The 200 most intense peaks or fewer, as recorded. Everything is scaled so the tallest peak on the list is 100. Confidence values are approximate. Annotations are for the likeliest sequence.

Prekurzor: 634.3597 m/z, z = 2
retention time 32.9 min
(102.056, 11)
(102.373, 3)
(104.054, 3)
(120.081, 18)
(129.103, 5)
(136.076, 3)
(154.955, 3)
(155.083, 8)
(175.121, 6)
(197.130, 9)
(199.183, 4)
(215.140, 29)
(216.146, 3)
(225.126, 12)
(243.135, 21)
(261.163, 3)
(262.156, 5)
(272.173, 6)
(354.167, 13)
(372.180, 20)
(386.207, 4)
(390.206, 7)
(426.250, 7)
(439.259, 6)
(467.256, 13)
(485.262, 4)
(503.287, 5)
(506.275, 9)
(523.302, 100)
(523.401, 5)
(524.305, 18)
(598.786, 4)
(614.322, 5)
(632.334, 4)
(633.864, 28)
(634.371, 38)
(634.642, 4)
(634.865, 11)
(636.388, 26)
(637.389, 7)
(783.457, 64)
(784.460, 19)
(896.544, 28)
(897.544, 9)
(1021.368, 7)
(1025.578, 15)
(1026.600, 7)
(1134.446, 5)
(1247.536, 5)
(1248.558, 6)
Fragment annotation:
* 102.056 = a1
* 120.081 = imm(F)
* 155.083 = int PG
* 175.121 = y1
* 215.140 = a2
* 216.146 = a2 isotope
* 225.126 = b2-H2O
* 243.135 = b2
* 261.163 = int IF
* 262.156 = y5^2
* 272.173 = y2
* 354.167 = b3-H2O
* 372.180 = b3
* 390.206 = int EIF
* 426.250 = y4
* 467.256 = b4-H2O
* 485.262 = b4
* 503.287 = int LEIF
* 506.275 = y5-NH3
* 523.302 = y5
* 524.305 = y5 isotope
* 614.322 = b5-H2O
* 632.334 = b5
* 636.388 = y6
* 637.389 = y6 isotope
* 783.457 = y7
* 784.460 = y7 isotope
* 896.544 = y8
* 897.544 = y8 isotope
* 1025.578 = y9
Proposed peptides:
#1 ELEIFIPPGPR (0.99)
Modifications: none
Elemental formula: C60H94N14O16
Theoretical neutral mass: 1266.6972 Da
Precursor mass error: +6.0 ppm
Intensity explained: 76%
Protein: Energy-dependent translational throttle protein EttA (ettA, A0A4P6I299)
Protein positions: 313-323

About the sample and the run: Sample details: material: cells; genotype: wild type; treatment: electron donor: ethanol; dose: 20 mM; medium: sulfate basal medium with cobalt and vitamin B12; time: mid-exponential phase. The protease used was trypsin. Run on Orbitrap Exploris 480, fragmented with HCD.